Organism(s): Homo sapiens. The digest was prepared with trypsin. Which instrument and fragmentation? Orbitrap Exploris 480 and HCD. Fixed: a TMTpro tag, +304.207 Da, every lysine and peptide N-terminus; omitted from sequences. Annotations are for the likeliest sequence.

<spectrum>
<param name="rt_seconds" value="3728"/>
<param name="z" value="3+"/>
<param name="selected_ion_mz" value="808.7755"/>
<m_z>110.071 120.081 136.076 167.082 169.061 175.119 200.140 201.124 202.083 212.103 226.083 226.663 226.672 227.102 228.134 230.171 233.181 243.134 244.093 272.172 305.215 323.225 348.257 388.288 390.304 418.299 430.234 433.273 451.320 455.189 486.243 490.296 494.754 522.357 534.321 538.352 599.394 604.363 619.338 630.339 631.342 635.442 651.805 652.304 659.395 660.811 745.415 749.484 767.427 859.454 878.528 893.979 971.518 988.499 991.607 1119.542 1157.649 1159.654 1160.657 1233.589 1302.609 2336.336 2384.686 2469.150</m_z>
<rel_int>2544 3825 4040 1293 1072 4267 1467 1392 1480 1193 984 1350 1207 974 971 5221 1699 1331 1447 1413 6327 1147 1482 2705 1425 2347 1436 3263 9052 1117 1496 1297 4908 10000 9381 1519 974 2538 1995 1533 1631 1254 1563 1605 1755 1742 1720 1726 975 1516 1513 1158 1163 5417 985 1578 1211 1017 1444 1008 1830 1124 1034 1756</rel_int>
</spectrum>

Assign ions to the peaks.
{"y1": 451.32, "y2": 522.36, "y3": 635.44, "y4": 749.48, "y5": 878.53, "y6": 991.61, "b1": 433.27, "b2": 534.32, "b4": 745.42, "b5": 859.45, "b6": 988.50, "b7": 1119.54, "b8": 1233.59, "b9-H2O": 1302.61, "internal-PNNE": 455.19, "intact tag": 305.22}

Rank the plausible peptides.
QTPNNEMNSLLENIAK (99%)

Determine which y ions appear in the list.
y1, y2, y3, y4, y5 and y6.

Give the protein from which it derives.
Mediator of RNA polymerase II transcription subunit 12 (MED12, Q93074), residues 1369 to 1384.

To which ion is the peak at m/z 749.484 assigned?
m/z 749.484 is y4: the last 4 residues (NIAK), charge 1+.

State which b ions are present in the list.
b1, b2, b4, b5, b6, b7 and b8.